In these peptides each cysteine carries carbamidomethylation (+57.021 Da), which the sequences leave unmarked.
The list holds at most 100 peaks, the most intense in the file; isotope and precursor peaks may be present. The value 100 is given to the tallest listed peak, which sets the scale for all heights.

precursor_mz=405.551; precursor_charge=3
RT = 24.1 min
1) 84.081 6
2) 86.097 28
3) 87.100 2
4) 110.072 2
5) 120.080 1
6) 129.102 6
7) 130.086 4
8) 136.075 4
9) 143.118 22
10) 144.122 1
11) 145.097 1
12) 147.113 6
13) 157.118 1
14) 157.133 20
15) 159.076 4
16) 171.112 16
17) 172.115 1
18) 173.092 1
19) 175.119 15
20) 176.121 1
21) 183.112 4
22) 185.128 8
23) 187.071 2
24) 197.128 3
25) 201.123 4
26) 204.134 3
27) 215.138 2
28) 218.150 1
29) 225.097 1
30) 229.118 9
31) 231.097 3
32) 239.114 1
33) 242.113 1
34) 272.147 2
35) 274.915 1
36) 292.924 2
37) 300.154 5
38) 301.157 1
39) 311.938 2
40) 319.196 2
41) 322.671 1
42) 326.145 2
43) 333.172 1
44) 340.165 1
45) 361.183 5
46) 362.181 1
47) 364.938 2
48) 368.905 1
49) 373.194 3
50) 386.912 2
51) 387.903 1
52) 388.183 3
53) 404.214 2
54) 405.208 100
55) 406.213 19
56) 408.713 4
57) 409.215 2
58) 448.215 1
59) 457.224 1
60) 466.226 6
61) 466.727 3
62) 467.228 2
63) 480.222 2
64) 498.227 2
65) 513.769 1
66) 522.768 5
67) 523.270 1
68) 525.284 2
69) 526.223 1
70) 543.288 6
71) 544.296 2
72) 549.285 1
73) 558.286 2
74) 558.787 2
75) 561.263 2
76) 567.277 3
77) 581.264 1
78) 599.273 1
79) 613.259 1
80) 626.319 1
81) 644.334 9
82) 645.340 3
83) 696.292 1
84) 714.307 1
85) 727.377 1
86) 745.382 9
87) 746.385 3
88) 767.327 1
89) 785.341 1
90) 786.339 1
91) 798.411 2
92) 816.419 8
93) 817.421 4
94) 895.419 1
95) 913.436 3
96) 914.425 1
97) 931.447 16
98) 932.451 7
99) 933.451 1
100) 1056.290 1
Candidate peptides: {"VALDATTHSTAK": "99%"}
PTMs: none | Monoisotopic mass: 1213.6303 Da | Share of listed intensity explained: 57% | Observed mass: 1213.631 Da | Order taken from the database: H8-S9
Assigned peaks: imm(K-NH3) (84.081); imm(L/I) (86.097); imm(L/I) 13C (87.100); imm(H) (110.072); y1-H2O (129.102); y1-NH3 (130.086); a2 (143.118); a2 13C (144.122); int(AT-CO) (145.097); y1 (147.113); int(AL-CO) (157.133); int(DA-CO) (159.076); b2 (171.112); b2 13C (172.115); int(AT) (173.092); int(AL) (185.128); int(DA) (187.071); y2-NH3 (201.123); y2 (218.150); int(HS) (225.097); int(LD) (229.118); int(TH) (239.114); y5 2+ (272.147); int(ALD) (300.154); int(ALD) 13C (301.157); y3 (319.196); y6 2+ (322.671); int(THS) (326.145); y7 2+ (373.194); y8 2+ (408.713); y8 2+ 13C (409.215); y9-H2O 2+ (457.224); y9 2+ (466.226); y9 2+ 13C (466.727); y9 2+ 13C2 (467.228); y10 2+ (522.768); y10 2+ 13C (523.270); y5 (543.288); y5 13C (544.296); y11-H2O 2+ (549.285); y11 2+ (558.286); y11 2+ 13C (558.787); y6-H2O (626.319); y6 (644.334); y6 13C (645.340); y7-H2O (727.377); y7 (745.382); y7 13C (746.385); y8-H2O (798.411); y8 (816.419); y8 13C (817.421); y9-H2O (913.436); y9-NH3 (914.425); y9 (931.447); y9 13C (932.451); y9 13C2 (933.451)

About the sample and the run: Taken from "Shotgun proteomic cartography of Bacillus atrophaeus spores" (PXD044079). Sampled organism(s): Bacillus atrophaeus ATCC 9372. Sample details: strain: ATCC 9372; material: spores; extract: SDS-PAGE single band, trypsin digest. Protease used: trypsin. Acquisition instrument: Q Exactive HF.